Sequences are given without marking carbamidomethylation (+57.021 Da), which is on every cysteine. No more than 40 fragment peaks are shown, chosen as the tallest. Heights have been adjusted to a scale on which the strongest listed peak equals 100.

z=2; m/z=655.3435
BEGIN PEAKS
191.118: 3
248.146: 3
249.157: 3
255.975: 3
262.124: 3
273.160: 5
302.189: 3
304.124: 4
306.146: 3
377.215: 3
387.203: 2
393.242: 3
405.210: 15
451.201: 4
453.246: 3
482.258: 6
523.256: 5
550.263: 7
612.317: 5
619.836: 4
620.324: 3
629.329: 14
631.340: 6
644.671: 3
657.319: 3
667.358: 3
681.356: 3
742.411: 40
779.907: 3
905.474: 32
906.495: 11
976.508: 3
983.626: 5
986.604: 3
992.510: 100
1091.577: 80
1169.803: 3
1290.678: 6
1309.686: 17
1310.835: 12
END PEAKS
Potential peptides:
1. AFVSYIFTYAK [99%]
Chemical formula: C66H92N12O16; Theoretical neutral mass: 1308.6754 Da; Precursor error: -2.3 ppm; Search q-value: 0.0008; Measured neutral mass: 1308.672 Da
Explained peaks:
- y4, 482.258
- y5, 629.329
- y6, 742.411
- y7, 905.474
- y7(2+), 453.246
- y8, 992.510
- y9, 1091.577
- y10(2+), 619.836
- b4, 405.210
- b6, 681.356
- b4-H2O, 387.203
- b5-H2O, 550.263
- a2, 191.118
- a4, 377.215
- parent, 1309.686

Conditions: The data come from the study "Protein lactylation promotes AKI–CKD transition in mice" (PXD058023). The specimen is from Mus musculus. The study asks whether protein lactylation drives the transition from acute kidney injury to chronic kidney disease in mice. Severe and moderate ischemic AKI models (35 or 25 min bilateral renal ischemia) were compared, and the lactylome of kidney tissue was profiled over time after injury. Sample conditions: material: kidney. Protein digestion was performed with trypsin. Measurements were performed with timsTOF Pro as the instrument. Fragment m/z values are singly charged equivalents where a charge could be assigned, and as recorded otherwise.